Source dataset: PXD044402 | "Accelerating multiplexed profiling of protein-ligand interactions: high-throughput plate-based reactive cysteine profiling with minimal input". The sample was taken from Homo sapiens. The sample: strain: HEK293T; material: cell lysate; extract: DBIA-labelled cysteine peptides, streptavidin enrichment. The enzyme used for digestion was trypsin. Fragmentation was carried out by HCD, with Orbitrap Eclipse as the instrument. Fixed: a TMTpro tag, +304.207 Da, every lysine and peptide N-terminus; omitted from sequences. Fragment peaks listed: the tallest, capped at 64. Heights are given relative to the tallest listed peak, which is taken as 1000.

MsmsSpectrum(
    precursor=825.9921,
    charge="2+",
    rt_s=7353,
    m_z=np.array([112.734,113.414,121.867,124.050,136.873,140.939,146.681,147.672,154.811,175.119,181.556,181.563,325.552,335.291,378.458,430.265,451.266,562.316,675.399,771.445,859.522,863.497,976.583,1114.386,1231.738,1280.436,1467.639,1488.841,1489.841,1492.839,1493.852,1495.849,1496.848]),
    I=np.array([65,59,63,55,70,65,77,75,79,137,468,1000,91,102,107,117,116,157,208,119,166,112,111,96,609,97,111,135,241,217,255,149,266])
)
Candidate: DAAILAIVEIYR
Chance of being right: 99%
Mods: only the fixed ones
Monoisotopic mass: 1649.9677 Da
Matched intensity: 28%
Backbone bonds with an ion: 7 of 11
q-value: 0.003
Protein's organism: Homo sapiens
Precursor neutral mass: 1649.970 Da
Fragment matches: 1231.74 -> y11, 675.40 -> b4, 859.52 -> b6, 562.32 -> b3, 175.12 -> y1, 451.27 -> y3, 863.50 -> y7, 976.58 -> y8